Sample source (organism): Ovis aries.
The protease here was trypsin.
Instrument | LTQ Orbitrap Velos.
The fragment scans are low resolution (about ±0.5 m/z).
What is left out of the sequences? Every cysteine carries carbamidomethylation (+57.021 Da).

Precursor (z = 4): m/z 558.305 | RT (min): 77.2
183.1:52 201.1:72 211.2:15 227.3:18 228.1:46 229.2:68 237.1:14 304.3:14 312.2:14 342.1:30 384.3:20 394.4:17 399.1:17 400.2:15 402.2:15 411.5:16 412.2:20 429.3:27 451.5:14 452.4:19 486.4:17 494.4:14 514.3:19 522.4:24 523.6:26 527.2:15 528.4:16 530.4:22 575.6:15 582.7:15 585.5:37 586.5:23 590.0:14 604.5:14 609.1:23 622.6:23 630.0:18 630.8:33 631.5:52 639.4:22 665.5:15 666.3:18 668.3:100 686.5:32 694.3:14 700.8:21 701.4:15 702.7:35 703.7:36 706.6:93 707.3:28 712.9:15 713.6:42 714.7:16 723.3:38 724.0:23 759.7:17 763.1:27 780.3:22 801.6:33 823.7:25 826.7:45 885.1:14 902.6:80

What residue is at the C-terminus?
Lysine, written K.

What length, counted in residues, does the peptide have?
19 amino acid residues.

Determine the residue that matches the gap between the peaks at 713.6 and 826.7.
Subtraction gives 113.1, which matches the residue mass of leucine or isoleucine (L/I) (113.1).

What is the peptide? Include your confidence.
IDISGVKIPEYLTDTYFKK
Est. probability: 99%
Other possibilities: none in contention

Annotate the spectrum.
211.2 is b2-H2O; 229.2 is b2; 429.3 is b4; 486.4 is b5; 527.2 is b10^2; 585.5 is y4 or b6; 590.0 is y9^2; 630.8 is y16^3; 668.3 is y17^3; 686.5 is y5; 706.6 is y18^3 or b13-H2O^2; 713.6 is b7; 714.7 is b7+i; 759.7 is y12^2; 801.6 is y6; 823.7 is y13^2 or b15^2; 826.7 is b8; 902.6 is y7

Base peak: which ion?
It is y17^3 at m/z 668.3: the last 17 residues (ISGVKIPEYLTDTYFKK), charge 3+.